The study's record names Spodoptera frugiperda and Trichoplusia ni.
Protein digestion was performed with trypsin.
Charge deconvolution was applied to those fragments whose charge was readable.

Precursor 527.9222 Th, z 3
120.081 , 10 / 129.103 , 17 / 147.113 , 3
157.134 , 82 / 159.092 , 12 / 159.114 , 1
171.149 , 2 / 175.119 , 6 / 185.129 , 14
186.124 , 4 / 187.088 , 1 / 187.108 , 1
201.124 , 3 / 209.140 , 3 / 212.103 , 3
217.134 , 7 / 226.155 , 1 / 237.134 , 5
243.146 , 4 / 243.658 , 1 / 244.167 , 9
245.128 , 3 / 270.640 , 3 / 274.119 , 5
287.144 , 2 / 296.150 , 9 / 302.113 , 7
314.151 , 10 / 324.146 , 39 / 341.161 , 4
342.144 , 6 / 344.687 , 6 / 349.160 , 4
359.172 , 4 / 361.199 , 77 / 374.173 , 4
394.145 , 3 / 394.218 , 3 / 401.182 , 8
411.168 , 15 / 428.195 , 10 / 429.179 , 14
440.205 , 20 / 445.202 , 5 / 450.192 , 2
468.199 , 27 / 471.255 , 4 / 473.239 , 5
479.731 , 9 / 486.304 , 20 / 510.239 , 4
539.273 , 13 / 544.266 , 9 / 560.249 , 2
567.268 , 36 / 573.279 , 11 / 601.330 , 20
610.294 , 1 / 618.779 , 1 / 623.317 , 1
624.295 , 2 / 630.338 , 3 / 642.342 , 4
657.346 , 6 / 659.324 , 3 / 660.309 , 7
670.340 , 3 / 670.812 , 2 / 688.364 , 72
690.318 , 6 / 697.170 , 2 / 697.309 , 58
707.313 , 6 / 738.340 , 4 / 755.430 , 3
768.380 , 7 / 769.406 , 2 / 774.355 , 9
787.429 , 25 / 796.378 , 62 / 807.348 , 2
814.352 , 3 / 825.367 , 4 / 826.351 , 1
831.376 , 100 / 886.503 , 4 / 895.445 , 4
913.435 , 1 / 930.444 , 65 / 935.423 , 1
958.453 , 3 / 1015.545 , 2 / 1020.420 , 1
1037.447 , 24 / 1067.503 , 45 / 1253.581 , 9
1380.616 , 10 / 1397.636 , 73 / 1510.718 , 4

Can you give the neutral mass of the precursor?
Mass (neutral) 1580.745 Da, computed as (m/z − 1.00728) × 3.

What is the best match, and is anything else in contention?
* AIGSWHVGNSPDWR, probability 99%

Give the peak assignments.
157.134 -> a2+, 159.092 -> immonium W, 175.119 -> y1+, 185.129 -> b2+, 209.140 -> int(HV-CO), 237.134 -> int(HV), 274.119 -> int(SW), 287.144 -> y4++, 296.150 -> int(WH-CO), 302.113 -> int(DW), 324.146 -> int(WH), 361.199 -> y2+, 468.199 -> int(GSWH), 573.279 -> y4+, 618.779 -> y10-NH3++, 660.309 -> y5+, 670.812 -> y11++, 690.318 -> y12-H2O++, 774.355 -> y6+, 814.352 -> y7-NH3+, 831.376 -> y7+, 930.444 -> y8+, 1067.503 -> y9+, 1253.581 -> y10+, 1380.616 -> y12-NH3+, 1397.636 -> y12+, 1510.718 -> y13+

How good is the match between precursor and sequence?
Taking 527.9234 as the calculated m/z, the error equals -2.3 ppm.

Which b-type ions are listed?
b2.